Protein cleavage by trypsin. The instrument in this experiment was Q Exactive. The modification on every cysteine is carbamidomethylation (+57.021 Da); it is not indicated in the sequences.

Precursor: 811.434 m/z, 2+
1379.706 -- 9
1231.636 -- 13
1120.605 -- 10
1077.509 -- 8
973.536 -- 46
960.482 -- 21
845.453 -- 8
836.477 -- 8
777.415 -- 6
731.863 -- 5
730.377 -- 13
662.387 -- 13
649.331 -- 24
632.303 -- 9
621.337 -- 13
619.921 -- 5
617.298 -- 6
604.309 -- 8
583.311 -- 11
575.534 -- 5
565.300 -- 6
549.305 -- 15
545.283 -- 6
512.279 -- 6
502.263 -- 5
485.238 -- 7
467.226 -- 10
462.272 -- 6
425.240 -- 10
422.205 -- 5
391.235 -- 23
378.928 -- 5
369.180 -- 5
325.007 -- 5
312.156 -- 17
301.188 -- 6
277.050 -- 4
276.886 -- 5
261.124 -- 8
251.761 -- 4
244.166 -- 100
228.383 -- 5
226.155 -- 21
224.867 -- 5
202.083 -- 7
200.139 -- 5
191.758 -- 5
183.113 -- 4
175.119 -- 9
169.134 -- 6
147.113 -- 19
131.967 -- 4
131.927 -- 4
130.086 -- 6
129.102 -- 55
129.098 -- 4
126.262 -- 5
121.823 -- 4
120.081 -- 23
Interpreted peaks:
y1 +K 147.113
y2 +P 244.166
y3 +F 391.235
y4 +A 462.272
y5 +S 549.305
y6 +L 662.387
y7 +D 777.415
y9 +PV 973.536
y10 +F 1120.605
b2 +KA 200.139
b3 +T 301.188
b5 +SN 502.263
b6 +F 649.331
b8 +PV 845.453
b9 +D 960.482
b12 +LSA 1231.636
y1-18 129.102
y1-17 130.086
y2-18 226.155
b2-17 183.113
b5-17 485.238
b6-17 632.303
a6 621.337
SN internal 202.083
PVD internal 312.156
PVDL internal 425.240
PVDLSA internal 583.311
imm(F) 120.081
Possible identities:
#1 KATSNFPVDLSAFPK (0.99)
PTMs: none
Elemental formula: C75H116N18O22
Share of listed intensity explained: 73%
Backbone bonds with an ion: 11 of 14
Measured neutral mass: 1620.853 Da
Residues whose order the peaks leave open: K1-A2, S4-N5, P7-V8